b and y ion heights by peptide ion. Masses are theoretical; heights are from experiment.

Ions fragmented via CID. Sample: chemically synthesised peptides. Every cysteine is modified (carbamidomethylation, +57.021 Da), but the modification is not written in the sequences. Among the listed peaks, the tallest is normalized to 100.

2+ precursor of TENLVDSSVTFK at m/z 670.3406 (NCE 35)
231.10 12 b2
294.18 5 y2
345.14 16 b3
395.23 16 y3
441.73 1 y8++
458.22 32 b4
494.30 8 y4
555.30 9 y10++
557.29 30 b5
581.33 9 y5
619.82 2 y11++
759.35 3 b7
783.39 100 y7
846.38 3 b8
882.46 88 y8
945.45 4 b9
995.54 14 y9
1046.50 4 b10
1109.58 44 y10
1193.57 2 b11

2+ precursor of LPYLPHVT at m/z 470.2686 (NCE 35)
211.14 8 b2
219.13 3 y2
356.19 3 y3
361.21 23 b6++
365.20 6 y6++
374.21 8 b3
410.74 56 b7++
413.73 100 y7++
453.25 26 y4
487.29 4 b4
566.33 8 y5
584.34 26 b5
721.40 17 b6
729.39 24 y6
820.47 2 b7
826.45 6 y7

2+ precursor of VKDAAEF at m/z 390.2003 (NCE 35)
166.09 59 y1
228.17 9 b2
295.13 7 y2
307.66 8 b6++
343.20 3 b3
366.17 10 y3
414.23 8 b4
485.27 13 b5
552.23 10 y5
614.31 100 b6
680.33 9 y6

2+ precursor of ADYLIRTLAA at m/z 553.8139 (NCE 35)
161.09 3 y2
187.07 2 b2
350.13 7 b3
375.22 3 y4
417.23 3 b7++
460.78 10 y8++
463.22 11 b4
473.77 22 b8++
509.29 100 b9++
518.30 3 y9++
531.32 28 y5
576.30 9 b5
644.41 20 y6
732.40 9 b6
757.49 8 y7
833.45 5 b7
920.56 4 y8
946.54 40 b8
1017.57 2 b9